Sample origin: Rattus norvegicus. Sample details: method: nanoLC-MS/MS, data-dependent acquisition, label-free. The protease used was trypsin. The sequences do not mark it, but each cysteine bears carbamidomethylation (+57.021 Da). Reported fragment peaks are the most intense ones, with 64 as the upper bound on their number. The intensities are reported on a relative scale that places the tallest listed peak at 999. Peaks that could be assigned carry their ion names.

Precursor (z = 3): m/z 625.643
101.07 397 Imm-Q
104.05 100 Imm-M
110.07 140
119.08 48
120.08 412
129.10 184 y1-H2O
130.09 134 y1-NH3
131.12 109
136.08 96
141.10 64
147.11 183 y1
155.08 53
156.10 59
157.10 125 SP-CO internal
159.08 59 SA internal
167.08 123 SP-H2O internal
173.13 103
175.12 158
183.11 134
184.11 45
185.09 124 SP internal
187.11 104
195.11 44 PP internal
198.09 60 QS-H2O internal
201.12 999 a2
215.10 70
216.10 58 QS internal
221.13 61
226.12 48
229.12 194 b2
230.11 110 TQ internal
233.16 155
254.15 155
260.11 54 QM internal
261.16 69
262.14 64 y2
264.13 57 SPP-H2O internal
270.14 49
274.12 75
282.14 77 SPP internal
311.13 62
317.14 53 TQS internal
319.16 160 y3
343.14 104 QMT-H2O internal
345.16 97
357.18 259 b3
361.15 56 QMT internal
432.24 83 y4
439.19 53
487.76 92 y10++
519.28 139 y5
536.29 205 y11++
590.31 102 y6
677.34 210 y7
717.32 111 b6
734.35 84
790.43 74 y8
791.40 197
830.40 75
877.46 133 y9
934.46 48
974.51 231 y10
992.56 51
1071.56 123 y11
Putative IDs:
1) DIQMTQSPPSLSASLGDK	99%
Mods: none; Formula: C78H131N21O30S; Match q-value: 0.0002; Measured neutral mass: 1873.907 Da